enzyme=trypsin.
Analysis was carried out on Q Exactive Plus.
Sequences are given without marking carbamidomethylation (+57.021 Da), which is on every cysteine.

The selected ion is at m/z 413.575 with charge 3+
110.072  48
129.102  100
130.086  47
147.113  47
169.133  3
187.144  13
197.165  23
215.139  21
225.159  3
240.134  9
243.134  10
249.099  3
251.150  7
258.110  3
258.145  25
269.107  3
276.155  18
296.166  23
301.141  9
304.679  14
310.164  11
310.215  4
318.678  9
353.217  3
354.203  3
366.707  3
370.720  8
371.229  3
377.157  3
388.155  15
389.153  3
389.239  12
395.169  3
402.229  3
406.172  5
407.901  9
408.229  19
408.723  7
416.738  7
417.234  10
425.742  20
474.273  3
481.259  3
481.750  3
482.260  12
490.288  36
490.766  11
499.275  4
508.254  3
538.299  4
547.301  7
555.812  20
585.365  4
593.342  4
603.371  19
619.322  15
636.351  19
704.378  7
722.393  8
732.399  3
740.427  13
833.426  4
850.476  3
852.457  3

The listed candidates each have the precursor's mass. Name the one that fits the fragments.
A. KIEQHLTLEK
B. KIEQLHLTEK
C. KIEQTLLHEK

A.

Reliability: 0.99
What each peak is:
  110.072 Imm-H
  129.102 y1-H2O+
  130.086 y1-NH3+
  147.113 y1+
  187.144 int. LT-CO
  215.139 int. LT
  225.159 b2-NH3+
  243.134 int. IE
  251.150 int. HL
  258.110 int. EQ
  258.145 y2-H2O+
  276.155 y2+
  310.164 b5-NH3++
  318.678 b5++
  353.217 b3-H2O+
  354.203 b3-NH3+
  366.707 b6-NH3++
  370.720 y6++
  371.229 b3+
  377.157 int. EQH-H2O
  389.239 y3+
  395.169 int. EQH
  407.901 p-NH3+++
  416.738 b7-H2O++
  417.234 b7-NH3++
  425.742 b7++
  482.260 b4-NH3+
  490.288 y4+
  499.275 y8++
  508.254 int. IEQH
  538.299 b9-NH3++
  547.301 y9-NH3++
  555.812 y9++
  585.365 y5-H2O+
  603.371 y5+
  619.322 b5-NH3+
  636.351 b5+
  732.399 b6-NH3+
  740.427 y6+
  850.476 b7+